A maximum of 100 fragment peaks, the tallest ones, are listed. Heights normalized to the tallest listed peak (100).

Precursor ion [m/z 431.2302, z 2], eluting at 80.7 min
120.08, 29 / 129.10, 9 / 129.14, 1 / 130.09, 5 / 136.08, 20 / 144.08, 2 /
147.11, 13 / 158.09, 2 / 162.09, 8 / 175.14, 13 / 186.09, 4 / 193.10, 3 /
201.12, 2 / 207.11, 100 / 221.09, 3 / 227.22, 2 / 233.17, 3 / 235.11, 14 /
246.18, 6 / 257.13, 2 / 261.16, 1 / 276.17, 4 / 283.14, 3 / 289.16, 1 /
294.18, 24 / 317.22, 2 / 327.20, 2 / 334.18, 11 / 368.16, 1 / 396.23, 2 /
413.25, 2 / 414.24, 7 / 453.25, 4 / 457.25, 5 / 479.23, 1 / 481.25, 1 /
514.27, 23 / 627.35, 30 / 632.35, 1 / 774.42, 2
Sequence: SFLGYFK - 99%
PTMs: none | Elemental formula: C44H60N8O10 | Theoretical neutral mass: 860.4432 Da | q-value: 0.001 | Protein match: Gelsolin (gsna, A0A8M9P366) | Protein's organism: Danio rerio
Annotated peaks: imm F = 120.08, y1-H2O = 129.10, y1-NH3 = 130.09, imm Y = 136.08, y1 = 147.11, internal GY-CO = 193.10, a2 = 207.11, internal GY = 221.09, internal FL-CO = 233.17, b2 = 235.11, internal FL = 261.16, y2-H2O = 276.17, y2 = 294.18, internal LGY = 334.18, internal GYF = 368.16, y3 = 457.25, internal FLGY = 481.25, y4 = 514.27, y5 = 627.35, y6 = 774.42

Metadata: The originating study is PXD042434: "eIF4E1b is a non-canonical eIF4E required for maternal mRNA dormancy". The analysed material came from Danio rerio. Proteins were digested with trypsin. MS2 fragmentation method: HCD.